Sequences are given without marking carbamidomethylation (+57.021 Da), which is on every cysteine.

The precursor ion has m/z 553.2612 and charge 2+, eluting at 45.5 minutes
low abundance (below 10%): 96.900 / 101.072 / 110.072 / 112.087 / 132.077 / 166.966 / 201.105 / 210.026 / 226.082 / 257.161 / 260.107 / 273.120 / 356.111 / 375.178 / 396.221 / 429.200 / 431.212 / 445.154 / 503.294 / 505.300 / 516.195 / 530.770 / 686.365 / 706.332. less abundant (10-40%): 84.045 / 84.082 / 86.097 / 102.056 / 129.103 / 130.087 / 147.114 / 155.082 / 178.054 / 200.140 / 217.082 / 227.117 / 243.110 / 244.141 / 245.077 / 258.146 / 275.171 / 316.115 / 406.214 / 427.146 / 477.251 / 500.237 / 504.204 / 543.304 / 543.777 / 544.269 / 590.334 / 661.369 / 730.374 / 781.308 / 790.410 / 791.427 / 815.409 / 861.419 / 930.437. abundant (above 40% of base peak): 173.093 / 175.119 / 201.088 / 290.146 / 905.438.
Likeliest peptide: AEN(+0.98)EALAMQK (confidence 90%)
Calculated monoisotopic mass: 1104.5121 Da
Precursor error: -3.9 ppm
Intensity explained: 54%
Bonds covered: 8 of 9
Protein: B-cell receptor-associated protein 31 (Bcap31, Q61335)
Location: 204-213
Measured neutral mass: 1104.508 Da
Annotated peaks: a2 (173.09), b2 (201.09), y8 (905.44), y4 (477.25), imm. E (102.06), b3 (316.12), y5 (590.33), y6 (661.37), imm. L/I (86.10), int EN(+0.98) (245.08), y1 (147.11), y3 (406.21), imm. E-H2O (84.05), y7 (790.41), y2 (275.17), imm. K-NH3 (84.08), y1-H2O (129.10), y1-NH3 (130.09), y2-NH3 (258.15), b4-H2O (427.15), int EN(+0.98)-CO (217.08), y2-H2O (257.16), int MQ (260.11), int N(+0.98)EAL (429.20), imm. Q (101.07), b4 (445.15), b5 (516.20)

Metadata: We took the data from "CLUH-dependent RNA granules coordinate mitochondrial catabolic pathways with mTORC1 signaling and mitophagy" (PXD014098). Origin (species): Mus musculus. Sample details: material: primary hepatocytes; genotype: liver-specific Cluh knockout. The sample was digested using trypsin. Peptides were fragmented with HCD and the spectra were recorded on Q Exactive.